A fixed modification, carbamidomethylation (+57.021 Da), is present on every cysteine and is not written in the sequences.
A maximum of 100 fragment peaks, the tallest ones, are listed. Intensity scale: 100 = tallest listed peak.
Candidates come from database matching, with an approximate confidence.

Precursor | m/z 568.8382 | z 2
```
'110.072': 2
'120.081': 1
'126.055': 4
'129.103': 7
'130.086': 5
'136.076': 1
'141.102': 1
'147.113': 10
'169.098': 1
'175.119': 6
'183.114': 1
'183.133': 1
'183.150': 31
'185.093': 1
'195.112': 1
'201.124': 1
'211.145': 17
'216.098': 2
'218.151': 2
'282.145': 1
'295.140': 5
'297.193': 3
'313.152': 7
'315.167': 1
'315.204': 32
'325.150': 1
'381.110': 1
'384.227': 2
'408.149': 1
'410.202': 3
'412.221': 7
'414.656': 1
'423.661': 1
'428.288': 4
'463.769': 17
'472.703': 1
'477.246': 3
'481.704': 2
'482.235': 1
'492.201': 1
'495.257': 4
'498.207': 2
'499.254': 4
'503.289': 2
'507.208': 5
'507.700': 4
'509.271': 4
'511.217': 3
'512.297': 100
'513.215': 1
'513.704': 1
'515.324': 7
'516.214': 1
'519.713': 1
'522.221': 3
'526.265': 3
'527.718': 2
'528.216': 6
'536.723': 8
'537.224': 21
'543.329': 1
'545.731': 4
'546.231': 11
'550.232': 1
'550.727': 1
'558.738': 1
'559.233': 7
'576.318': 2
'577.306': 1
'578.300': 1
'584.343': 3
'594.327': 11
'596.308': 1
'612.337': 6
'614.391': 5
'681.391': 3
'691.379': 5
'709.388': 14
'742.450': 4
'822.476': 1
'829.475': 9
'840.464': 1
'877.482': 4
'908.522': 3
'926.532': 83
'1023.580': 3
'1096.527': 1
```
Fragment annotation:
y_1	147.113
y_2	218.151
y_3	315.204
y_4	428.288
y_5	515.324
y_6	614.391
y_7	742.450
y_8	829.475
y_9	926.532
y_9 2+	463.769
y_10	1023.580
y_10 2+	512.297
b_2	211.145
b_7	709.388
b_8	822.476
y_1-H2O	129.103
y_1-NH3	130.086
y_2-NH3	201.124
y_3-H2O	297.193
y_9-H2O	908.522
y_10-H2O 2+	503.289
b_7-H2O	691.379
a_2	183.150
a_7	681.391
internal-PA-CO	141.102
internal-PA	169.098
internal-PS	185.093
internal-PP	195.112
internal-SQ	216.098
internal-PPS	282.145
internal-PSQ-H2O	295.140
internal-PSQ	313.152
internal-SQV	315.167
internal-PPSQ	410.202
internal-PSQV	412.221
internal-PSQVS	499.254
internal-PPSQV	509.271
internal-PPSQVS	596.308
internal-PSQVSL	612.337
Plausible peptides:
1) LPPSQVSLPAK | 99%
Mods: none
Error: +1.5 ppm
From protein: Regulator of G-protein signaling 3 (RGS3, P49796)
Residues: 817-827
Measured neutral mass: 1135.662 Da
Residues the ladder does not order: none

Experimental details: Species sampled: Homo sapiens. The data were collected using HCD fragmentation.